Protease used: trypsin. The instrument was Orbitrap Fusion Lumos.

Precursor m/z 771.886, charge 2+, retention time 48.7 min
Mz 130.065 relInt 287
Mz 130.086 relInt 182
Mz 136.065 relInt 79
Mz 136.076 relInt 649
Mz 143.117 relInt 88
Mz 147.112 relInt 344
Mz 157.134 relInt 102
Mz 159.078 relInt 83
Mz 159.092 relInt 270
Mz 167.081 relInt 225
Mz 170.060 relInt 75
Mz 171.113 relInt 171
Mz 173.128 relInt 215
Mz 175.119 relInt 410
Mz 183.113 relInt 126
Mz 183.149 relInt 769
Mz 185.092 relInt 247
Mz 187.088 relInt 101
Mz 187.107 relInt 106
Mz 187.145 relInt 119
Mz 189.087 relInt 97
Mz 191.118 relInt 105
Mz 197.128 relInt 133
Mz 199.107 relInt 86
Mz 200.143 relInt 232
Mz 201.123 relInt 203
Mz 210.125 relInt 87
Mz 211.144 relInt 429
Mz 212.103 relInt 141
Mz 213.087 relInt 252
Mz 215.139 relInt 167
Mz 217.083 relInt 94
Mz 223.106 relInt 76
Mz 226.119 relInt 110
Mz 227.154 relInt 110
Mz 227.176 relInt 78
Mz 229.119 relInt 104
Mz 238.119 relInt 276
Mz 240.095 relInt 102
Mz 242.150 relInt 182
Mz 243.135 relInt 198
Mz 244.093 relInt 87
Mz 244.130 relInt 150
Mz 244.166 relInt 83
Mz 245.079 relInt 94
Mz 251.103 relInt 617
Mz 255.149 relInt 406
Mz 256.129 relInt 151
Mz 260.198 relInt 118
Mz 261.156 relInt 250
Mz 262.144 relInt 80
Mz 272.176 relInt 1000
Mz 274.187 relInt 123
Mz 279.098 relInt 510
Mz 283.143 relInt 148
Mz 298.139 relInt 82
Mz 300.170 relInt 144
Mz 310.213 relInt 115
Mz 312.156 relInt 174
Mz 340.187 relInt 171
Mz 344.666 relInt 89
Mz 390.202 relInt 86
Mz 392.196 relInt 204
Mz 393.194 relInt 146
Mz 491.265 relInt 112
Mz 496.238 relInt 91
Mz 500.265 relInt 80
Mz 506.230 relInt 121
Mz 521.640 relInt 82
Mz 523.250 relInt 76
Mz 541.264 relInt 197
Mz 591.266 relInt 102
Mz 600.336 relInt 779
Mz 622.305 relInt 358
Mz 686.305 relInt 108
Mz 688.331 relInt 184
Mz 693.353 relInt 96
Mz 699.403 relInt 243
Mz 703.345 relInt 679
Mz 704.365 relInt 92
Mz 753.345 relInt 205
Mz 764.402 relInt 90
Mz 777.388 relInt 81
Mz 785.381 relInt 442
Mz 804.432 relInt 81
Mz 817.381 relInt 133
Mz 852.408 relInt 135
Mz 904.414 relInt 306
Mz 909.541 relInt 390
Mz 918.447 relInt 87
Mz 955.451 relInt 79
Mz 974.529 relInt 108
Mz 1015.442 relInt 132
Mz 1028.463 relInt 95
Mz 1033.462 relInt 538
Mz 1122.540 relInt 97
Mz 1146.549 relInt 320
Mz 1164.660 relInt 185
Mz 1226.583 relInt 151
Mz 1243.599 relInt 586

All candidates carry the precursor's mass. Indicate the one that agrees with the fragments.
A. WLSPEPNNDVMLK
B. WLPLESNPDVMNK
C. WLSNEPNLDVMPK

Candidate B. Matches (b and y ions) = 5 for A, 12 for B and 5 for C.

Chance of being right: 0.99
Assigned peaks:
y1-17 130.086
y1 147.112
immonium W 159.092
y2-17 244.130
y2 261.156
a2 272.176
b2 300.170
PDV internal 312.156
PLE internal 340.187
y3 392.196
y4 491.265
PLESN internal 541.264
y11^2+ 622.305
y6 703.345
y7 817.381
y8 904.414
y9-18 1015.442
y9 1033.462
y10 1146.549
y11-17 1226.583
y11 1243.599